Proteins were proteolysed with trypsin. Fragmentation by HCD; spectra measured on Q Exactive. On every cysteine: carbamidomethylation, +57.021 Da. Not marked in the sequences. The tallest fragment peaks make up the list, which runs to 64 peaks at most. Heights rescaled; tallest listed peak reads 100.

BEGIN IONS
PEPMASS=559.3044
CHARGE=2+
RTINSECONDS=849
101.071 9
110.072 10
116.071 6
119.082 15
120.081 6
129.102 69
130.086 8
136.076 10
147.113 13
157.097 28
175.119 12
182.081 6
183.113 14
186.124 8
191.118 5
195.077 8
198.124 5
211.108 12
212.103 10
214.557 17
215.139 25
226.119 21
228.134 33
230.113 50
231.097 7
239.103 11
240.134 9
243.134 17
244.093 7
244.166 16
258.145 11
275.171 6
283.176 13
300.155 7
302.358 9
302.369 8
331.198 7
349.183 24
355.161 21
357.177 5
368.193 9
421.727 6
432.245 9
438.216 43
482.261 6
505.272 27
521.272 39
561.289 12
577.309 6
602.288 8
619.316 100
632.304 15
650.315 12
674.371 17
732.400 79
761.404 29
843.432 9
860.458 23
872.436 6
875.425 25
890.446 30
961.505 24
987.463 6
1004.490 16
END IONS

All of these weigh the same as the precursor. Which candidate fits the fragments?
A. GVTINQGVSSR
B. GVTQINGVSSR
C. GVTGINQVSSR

B. Matched b and y ions per candidate: 7 for A, 9 for B and 6 for C.

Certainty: very strong, 99%
Assignments:
101.07	imm(Q)
129.10	a2
157.10	b2
175.12	y1
240.13	b3-H2O
258.15	b3
349.18	y3
368.19	b4-H2O
421.73	y8-H2O^2+
482.26	b5-NH3
505.27	y5
602.29	y6-NH3
619.32	y6
732.40	y7
843.43	y8-NH3
860.46	y8
961.51	y9